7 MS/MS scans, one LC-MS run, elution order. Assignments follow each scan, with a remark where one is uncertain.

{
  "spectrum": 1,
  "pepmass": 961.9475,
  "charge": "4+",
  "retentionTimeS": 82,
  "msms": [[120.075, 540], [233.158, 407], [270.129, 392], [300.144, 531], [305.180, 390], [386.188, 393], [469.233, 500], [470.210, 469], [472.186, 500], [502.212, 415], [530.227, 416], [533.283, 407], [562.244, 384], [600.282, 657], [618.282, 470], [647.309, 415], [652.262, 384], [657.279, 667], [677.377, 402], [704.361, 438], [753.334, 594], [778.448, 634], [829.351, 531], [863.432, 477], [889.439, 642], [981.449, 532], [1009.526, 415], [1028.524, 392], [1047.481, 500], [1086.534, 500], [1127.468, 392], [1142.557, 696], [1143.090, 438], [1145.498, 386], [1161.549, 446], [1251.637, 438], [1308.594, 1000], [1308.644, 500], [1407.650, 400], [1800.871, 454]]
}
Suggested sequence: QASVTMGPSGNGGAAGAFLDAALAQH(+57.02)VFNSANAGNDLSAK - 35%
Fragment ions: {"y3": 305.180, "b4": 386.188, "b5-H2O": 469.233, "b5-NH3": 470.210, "y5": 533.283, "b6-H2O": 600.282, "b6": 618.282, "y6": 647.309, "b7-H2O": 657.279, "y7": 704.361, "y9": 889.439, "y20 2+": 1028.524, "y11": 1047.481, "b13-NH3": 1127.468, "y22 2+": 1142.557, "y12": 1161.549, "y24 2+": 1251.637, "y13": 1308.594, "y14": 1407.650, "y17": 1800.871}

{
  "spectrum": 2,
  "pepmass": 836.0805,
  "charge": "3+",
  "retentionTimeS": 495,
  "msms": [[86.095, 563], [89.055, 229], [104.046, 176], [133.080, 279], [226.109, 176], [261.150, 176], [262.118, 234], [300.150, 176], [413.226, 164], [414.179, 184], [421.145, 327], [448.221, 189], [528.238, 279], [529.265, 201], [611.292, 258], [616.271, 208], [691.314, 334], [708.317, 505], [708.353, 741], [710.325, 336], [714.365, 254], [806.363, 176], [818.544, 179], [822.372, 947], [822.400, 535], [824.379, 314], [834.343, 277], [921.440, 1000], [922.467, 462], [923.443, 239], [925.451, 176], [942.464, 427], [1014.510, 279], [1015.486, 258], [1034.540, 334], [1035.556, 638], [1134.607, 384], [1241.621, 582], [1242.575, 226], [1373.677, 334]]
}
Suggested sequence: LIGQTNSPMALDMVLVNPYC(+57.02)LR as its M+1 isotope - 50%; else LIGQTNSPMALDMVLVN(+0.98)PYC(+57.02)LR - 5%; else LIGQTN(+0.98)SPMALDMVLVNPYC(+57.02)LR - 5%
Fragment ions, assuming the first: {"imm L/I": 86.095, "internal-ALD": 300.150, "internal-PYC(+57.02)": 421.145, "y3": 448.221, "internal-PMALD": 528.238, "y4": 611.292, "y5-NH3": 691.314, "y5": 708.353, "b7": 714.365, "y6": 822.400, "y7": 921.440, "b9-NH3": 925.451, "b9": 942.464, "y8": 1034.540, "y8 isotope": 1035.556, "b12": 1241.621}

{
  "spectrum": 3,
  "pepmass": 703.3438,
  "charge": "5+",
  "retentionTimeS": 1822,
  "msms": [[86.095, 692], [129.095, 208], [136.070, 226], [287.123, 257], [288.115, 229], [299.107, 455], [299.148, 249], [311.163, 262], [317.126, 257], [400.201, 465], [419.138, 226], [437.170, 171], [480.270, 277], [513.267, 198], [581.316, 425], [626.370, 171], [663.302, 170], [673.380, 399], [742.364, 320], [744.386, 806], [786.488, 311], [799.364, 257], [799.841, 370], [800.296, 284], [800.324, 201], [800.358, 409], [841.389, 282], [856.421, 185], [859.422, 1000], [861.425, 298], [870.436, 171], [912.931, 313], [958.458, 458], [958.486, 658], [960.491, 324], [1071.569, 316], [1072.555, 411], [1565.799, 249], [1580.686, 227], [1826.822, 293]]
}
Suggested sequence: no peptide assigned

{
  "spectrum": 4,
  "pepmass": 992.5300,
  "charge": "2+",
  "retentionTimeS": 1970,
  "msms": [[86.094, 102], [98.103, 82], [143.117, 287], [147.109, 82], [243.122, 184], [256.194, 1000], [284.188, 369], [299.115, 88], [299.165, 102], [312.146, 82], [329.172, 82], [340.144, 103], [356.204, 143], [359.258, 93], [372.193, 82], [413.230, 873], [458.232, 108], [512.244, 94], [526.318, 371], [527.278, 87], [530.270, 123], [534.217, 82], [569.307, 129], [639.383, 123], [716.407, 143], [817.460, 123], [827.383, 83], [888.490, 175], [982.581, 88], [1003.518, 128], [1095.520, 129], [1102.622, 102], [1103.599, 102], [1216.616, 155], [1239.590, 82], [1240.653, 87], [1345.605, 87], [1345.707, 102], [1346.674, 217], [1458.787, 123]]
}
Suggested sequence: (+57.02)-IIELLENVDATEIDVLK - 75%
Fragment ions: {"imm L/I": 86.094, "a1": 143.117, "y1": 147.109, "a2": 256.194, "b2": 284.188, "y3": 359.258, "b3": 413.230, "b4": 526.318, "b5": 639.383, "y6": 716.407, "y7": 817.460, "y8": 888.490, "y9": 1003.518, "y10": 1102.622, "y11": 1216.616, "y12": 1345.707, "y13": 1458.787}

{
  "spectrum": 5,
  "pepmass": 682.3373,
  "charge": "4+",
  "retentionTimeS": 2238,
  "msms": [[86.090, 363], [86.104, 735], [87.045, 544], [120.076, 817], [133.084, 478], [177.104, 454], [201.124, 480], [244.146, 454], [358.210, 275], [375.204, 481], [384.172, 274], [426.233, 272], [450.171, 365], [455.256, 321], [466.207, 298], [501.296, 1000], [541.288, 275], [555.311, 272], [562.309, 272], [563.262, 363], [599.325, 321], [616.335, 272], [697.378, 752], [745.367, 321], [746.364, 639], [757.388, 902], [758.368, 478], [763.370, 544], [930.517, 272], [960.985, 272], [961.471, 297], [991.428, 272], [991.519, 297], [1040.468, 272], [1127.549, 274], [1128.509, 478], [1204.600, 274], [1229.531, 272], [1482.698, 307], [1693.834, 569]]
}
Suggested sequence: GSSSFLNLNILTHLTHN(+0.98)MEDVLNR - 80%
Fragment ions: {"internal-FLN": 375.204, "internal-LNLN": 455.256, "b5": 466.207, "y4": 501.296, "y5-NH3": 599.325, "y5": 616.335, "y6": 745.367, "y16 2+": 960.985, "y16 2+ isotope": 961.471, "y8": 991.428, "b18 2+": 991.519, "y9": 1128.509, "y20 2+": 1204.600, "y10": 1229.531, "y14": 1693.834}

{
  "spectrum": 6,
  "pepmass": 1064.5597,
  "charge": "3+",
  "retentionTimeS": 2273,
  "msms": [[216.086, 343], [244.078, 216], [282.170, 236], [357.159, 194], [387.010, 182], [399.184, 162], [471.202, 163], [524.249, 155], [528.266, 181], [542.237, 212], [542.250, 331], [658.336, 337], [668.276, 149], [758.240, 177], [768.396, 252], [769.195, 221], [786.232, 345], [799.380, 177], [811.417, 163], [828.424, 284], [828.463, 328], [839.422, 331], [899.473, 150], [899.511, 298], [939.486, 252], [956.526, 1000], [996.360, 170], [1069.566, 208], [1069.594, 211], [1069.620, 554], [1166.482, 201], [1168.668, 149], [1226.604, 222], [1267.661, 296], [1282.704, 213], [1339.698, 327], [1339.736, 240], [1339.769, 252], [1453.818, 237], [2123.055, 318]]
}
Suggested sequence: (+57.02)-DALNASGLKPSDVDSVILGNVLGAGLGQNIAR - 40%
Fragment ions: {"internal-PSDV": 399.184, "b4": 471.202, "b5-H2O": 524.249, "b5": 542.250, "y6": 658.336, "b7-H2O": 668.276, "b8": 799.380, "y8-NH3": 811.417, "y8": 828.463, "y9": 899.511, "y10-NH3": 939.486, "y10": 956.526, "y11": 1069.620, "y12": 1168.668, "b12": 1226.604, "b26 2+": 1267.661, "y13": 1282.704, "y14": 1339.736, "b21": 2123.055}

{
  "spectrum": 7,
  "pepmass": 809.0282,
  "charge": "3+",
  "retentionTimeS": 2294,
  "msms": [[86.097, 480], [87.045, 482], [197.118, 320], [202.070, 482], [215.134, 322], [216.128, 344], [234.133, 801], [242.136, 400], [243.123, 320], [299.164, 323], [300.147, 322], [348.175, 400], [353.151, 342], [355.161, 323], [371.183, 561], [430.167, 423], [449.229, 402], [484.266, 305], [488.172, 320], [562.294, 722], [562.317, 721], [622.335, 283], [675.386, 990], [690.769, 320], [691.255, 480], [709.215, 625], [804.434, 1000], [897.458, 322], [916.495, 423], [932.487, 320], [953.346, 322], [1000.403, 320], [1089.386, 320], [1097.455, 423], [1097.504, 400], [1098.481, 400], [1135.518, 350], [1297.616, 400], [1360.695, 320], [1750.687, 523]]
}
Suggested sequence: NDDNIDHEIYELQEILTNSK with a sodium ion in place of a proton (+21.982 Da) (unlocalised) - 40%
Fragment ions: {"imm L/I": 86.097, "y2-H2O": 216.128, "y2": 234.133, "y3": 348.175, "internal-ELQ": 371.183, "y4": 449.229, "internal-LQEI": 484.266, "b8 2+": 488.172, "y5": 562.317, "y6": 675.386, "b11 2+": 690.769, "b6-H2O": 691.255, "b6": 709.215, "y7": 804.434, "y8": 932.487, "y18 2+": 1098.481, "b14": 1750.687}

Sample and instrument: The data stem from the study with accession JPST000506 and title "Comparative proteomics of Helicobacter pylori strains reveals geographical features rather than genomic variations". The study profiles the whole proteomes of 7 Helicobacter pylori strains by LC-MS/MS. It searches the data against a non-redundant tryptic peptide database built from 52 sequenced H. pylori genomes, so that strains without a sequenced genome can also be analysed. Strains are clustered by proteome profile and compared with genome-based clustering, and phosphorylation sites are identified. Experimental condition: organism: Helicobacter pylori. The digestion used trypsin.